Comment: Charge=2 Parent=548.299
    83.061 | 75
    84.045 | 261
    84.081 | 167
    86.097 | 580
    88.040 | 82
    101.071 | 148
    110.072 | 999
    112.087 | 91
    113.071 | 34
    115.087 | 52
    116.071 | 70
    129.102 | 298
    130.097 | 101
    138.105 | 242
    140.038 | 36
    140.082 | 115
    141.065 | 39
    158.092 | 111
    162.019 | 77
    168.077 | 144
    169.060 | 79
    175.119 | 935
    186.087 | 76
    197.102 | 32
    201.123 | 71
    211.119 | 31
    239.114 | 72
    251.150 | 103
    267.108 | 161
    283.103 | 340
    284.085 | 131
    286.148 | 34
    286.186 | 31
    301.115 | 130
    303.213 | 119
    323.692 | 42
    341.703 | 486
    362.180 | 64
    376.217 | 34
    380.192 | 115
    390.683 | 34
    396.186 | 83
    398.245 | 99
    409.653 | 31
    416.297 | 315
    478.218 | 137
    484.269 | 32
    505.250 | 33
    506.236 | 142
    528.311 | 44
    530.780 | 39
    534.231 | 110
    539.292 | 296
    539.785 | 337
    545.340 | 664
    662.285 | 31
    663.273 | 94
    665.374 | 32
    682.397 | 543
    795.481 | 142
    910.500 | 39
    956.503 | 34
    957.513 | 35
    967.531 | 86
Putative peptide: QGDIHELKR (firm, 99%)
PTMs: none
Molecular formula: C46H78N16O15
Matched intensity: 81%
Bond coverage: 8 of 8
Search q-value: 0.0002
From protein: Keratin, type I cytoskeletal 23 (KRT23, Q9C075)
Protein positions: 284-292
Taxon: Homo sapiens
Stretches of unproven order: none
Peaks accounted for: 175.119 y1 | 303.213 y2 | 416.297 y3 | 545.340 y4 | 682.397 y5 | 341.703 y5(2+) | 795.481 y6 | 398.245 y6(2+) | 967.531 y8 | 484.269 y8(2+) | 186.087 b2 | 301.115 b3 | 286.186 y2-17 | 528.311 y4-17 | 665.374 y5-17 | 168.077 b2-18 | 169.060 b2-17 | 283.103 b3-18 | 284.085 b3-17 | 396.186 b4-18 | 534.231 b5-17 | 662.285 b6-18 | 663.273 b6-17 | 101.071 a1 | 158.092 a2 | 539.292 parent-18(2+) | 539.785 parent-17(2+) | 239.114 int. HE-28 | 251.150 int. IH | 267.108 int. HE | 362.180 int. IHE-18 | 380.192 int. IHE | 84.045 imm(E-18) | 84.081 imm(K-17) | 86.097 imm(L/I) | 88.040 imm(D) | 110.072 imm(H) | 112.087 imm(R-17)

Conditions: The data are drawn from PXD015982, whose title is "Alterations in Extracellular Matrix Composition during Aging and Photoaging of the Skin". Sample species: Homo sapiens. Sample details: material: skin, forearm (sun-exposed). The proteins underwent trypsin digestion. The mass spectrometer was LTQ Orbitrap Velos.